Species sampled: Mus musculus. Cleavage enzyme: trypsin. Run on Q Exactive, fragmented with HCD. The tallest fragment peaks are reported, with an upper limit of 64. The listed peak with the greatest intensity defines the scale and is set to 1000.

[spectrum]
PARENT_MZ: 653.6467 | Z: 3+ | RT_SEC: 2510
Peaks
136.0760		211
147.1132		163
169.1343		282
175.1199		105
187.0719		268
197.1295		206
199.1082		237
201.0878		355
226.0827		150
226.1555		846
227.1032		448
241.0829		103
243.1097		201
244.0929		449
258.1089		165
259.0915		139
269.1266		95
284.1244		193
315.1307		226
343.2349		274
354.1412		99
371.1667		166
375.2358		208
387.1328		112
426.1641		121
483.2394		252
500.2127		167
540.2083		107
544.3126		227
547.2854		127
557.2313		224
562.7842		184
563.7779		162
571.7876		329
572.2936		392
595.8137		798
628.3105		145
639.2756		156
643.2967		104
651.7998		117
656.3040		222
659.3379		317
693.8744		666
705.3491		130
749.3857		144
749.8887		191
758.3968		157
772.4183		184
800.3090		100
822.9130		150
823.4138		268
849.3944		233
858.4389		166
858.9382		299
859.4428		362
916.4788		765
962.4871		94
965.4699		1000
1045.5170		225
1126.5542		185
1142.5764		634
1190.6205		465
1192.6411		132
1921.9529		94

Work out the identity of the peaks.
{"175.1199": "y1", "375.2358": "y3", "705.3491": "y6", "965.4699": "y8", "483.2394": "y8^2", "547.2854": "y9^2", "1190.6205": "y10", "595.8137": "y10^2", "693.8744": "y12^2", "758.3968": "y13^2", "822.9130": "y14^2", "858.4389": "y15^2", "244.0929": "b3", "315.1307": "b4", "749.3857": "y13-H2O^2", "749.8887": "y13-NH3^2", "226.0827": "b3-H2O", "426.1641": "b5-H2O", "258.1089": "internal GEA", "136.0760": "imm(Y)", "823.4138": "y14^2 iso1", "858.9382": "y15^2 iso1", "859.4428": "y15^2 iso2"}

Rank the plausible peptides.
GGEAEEPVPKPYSQDLSR (good, 90%)
Probable second peptide in the scan: NQQEGVC(cam)PEGSIDNSPVK (3+), giving y1 147.1132, b2 243.1097, y3 343.2349, b3 371.1667, b4 500.2127, y5 544.3126, b5 557.2313, b6 656.3040, y6 659.3379, y7 772.4183, y9 916.4788, y10 1045.5170, y11 1142.5764